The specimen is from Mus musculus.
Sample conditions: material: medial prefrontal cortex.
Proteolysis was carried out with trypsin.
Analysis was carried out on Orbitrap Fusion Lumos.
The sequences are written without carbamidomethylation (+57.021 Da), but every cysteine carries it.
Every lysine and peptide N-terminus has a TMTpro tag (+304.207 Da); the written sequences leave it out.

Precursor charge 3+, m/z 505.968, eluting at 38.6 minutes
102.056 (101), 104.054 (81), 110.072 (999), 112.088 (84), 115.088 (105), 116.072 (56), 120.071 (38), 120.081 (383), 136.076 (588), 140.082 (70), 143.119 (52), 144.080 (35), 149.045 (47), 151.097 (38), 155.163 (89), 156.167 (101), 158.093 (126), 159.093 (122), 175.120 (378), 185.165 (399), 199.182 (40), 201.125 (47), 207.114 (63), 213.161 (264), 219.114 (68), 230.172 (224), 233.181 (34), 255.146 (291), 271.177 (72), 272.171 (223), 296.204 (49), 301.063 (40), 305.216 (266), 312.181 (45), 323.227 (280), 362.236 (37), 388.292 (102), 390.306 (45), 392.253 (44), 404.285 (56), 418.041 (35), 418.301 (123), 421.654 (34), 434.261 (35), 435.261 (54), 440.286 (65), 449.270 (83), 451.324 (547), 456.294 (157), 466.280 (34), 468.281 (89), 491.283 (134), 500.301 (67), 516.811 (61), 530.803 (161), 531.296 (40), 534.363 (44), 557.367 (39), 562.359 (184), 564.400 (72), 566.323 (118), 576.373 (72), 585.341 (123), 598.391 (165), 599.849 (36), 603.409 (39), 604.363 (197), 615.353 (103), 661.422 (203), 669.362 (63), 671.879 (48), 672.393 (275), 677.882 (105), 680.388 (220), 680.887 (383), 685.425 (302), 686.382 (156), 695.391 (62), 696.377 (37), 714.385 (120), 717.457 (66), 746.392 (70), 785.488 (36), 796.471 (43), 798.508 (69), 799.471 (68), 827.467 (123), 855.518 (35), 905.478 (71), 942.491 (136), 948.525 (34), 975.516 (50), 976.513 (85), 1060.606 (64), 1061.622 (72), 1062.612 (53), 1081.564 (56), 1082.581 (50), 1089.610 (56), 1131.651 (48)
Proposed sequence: IRDIEEAIPR
Est. probability: 0.99
Could also be: none
Modified residues: only the fixed ones | Elemental formula: C60[13C]7H115N17[15N]2O20 | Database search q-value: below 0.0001 | Taxon: Mus musculus | Order not shown by the fragments: none
What each peak is: y1 175.120 | y2 272.171 | y4 456.294 | y5 585.341 | y6 714.385 | y7 827.467 | y8 942.491 | b1 418.301 | b5++ 466.280 | b6 1060.606 | b6++ 530.803 | b7 1131.651 | b7++ 566.323 | y1-NH3 158.093 | y2-NH3 255.146 | y6-H2O 696.377 | y9-NH3 1081.564 | b2-NH3 557.367 | b3-NH3 672.393 | b4-NH3 785.488 | a1 390.306 | a3 661.422 | imm E 102.056 | imm R-NH3 112.088 | whole tag 305.216